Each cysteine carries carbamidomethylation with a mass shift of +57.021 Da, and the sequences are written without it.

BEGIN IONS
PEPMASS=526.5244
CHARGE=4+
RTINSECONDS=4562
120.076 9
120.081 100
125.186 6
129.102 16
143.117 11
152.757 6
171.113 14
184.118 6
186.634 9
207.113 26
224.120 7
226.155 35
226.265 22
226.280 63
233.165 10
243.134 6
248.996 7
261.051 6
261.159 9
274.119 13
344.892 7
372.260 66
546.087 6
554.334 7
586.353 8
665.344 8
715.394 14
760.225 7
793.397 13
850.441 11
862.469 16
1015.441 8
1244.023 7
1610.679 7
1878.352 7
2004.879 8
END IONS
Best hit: LGSFLEQHSELFEVDPKK, good, 90%
Elemental formula: C96H147N23O30; Mass error: +0.0 ppm; Intensity explained: 56%; Bond coverage: 6 of 17; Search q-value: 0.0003; Measured neutral mass: 2102.068 Da; Residues whose order the peaks leave open: L1-G2, S3-L5, E6-L11, V14-D15, P16-K18
Identified fragments: y3+ at 372.260 | y3++ at 186.634 | y5+ at 586.353 | y6+ at 715.394 | y7+ at 862.469 | y13++ at 793.397 | b2+ at 171.113 | y1-H2O+ at 129.102 | a2+ at 143.117 | int PK at 226.155 | int FL-CO at 233.165 | int LE at 243.134 | int FL at 261.159 | imm. F at 120.081

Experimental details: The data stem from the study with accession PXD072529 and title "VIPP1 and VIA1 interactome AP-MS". Species listed for the study: Synechocystis sp. PCC 6803 and Chlamydomonas reinhardtii. Sample details: extract: co-immunoprecipitation eluate, in-gel trypsin digest. Cleaved with trypsin. Fragmentation was carried out by HCD.